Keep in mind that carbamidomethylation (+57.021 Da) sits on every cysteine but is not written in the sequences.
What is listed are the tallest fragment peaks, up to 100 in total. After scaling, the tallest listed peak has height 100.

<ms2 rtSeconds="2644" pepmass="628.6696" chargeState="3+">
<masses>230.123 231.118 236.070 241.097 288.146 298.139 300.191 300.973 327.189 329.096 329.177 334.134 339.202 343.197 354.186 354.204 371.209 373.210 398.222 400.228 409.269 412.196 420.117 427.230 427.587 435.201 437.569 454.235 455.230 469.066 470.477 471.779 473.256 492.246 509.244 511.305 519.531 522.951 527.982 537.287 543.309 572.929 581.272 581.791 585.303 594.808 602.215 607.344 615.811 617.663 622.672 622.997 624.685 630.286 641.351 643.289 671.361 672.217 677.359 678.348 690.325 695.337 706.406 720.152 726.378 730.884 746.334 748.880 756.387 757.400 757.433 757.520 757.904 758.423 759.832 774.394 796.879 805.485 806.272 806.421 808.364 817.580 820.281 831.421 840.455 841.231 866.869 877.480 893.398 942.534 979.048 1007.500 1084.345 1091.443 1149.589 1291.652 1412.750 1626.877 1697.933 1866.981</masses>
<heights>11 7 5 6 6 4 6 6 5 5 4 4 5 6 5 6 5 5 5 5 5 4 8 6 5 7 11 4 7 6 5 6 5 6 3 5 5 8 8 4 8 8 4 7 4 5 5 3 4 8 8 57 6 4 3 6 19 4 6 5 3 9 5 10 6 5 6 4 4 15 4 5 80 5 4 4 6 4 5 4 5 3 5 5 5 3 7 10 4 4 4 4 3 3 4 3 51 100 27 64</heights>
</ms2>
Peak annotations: 607.344 (y5), 706.406 (y6), 805.485 (y7), 942.534 (y8), 471.779 (y8²⁺), 671.361 (y12²⁺), 1412.750 (y13), 757.400 (y14²⁺), 1626.877 (y15), 1697.933 (y16), 371.209 (b3), 748.880 (y14-NH3²⁺), 840.455 (y16-H2O²⁺), 695.337 (b13-NH3²⁺), 622.672 (precursor-H2O³⁺), 622.997 (precursor-NH3³⁺), 343.197 (LTAG internal)
Interpretation: WALTAGVQDHVVEALFK (0.99)
Mods: none | Elemental formula: C88H134N22O24 | Mass error: -3.8 ppm | Intensity explained: 36% | Bonds covered: 9 of 16 | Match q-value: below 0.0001 | Source protein: FrnE protein (CCNA_01919, A0A0H3C932) | Neutral mass: 1882.987 Da | Stretches of unproven order: G6-D9, E13-K17

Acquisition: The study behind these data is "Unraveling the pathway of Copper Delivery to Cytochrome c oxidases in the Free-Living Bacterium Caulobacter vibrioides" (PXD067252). The material is from Caulobacter vibrioides NA1000. Recorded for this sample: strain: NA1000; material: whole cells. Protein cleavage by trypsin. Run on timsTOF Pro.